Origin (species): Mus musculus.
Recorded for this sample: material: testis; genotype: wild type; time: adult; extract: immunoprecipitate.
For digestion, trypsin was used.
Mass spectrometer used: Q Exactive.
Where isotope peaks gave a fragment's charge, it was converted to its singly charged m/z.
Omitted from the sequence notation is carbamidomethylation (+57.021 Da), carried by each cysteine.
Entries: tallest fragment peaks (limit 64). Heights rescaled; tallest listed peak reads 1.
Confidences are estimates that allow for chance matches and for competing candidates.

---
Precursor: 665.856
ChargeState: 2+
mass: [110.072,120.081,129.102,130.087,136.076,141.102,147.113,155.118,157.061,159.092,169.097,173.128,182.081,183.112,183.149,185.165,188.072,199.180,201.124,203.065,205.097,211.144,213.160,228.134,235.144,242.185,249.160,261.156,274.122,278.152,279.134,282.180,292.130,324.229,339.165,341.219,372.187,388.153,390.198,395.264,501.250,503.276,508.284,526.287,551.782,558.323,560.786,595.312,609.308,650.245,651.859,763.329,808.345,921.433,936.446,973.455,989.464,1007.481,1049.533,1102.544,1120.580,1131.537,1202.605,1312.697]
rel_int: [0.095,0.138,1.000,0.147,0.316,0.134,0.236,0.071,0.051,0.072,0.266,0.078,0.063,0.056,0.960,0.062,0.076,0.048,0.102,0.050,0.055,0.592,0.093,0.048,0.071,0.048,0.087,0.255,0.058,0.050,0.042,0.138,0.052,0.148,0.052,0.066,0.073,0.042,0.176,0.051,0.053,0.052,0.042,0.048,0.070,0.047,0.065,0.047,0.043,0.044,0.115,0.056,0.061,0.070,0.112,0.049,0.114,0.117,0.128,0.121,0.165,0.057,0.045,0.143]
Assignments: 129.102 y1-H2O | 130.087 y1-NH3 | 147.113 y1 | 183.149 a2 | 211.144 b2 | 261.156 y2 | 324.229 b3 | 551.782 y10-H2O²⁺ | 560.786 y10²⁺ | 609.308 y11²⁺ | 989.464 y9-H2O | 1007.481 y9 | 1102.544 y10-H2O
Matches:
1. LPISTPCTTVNK - 80%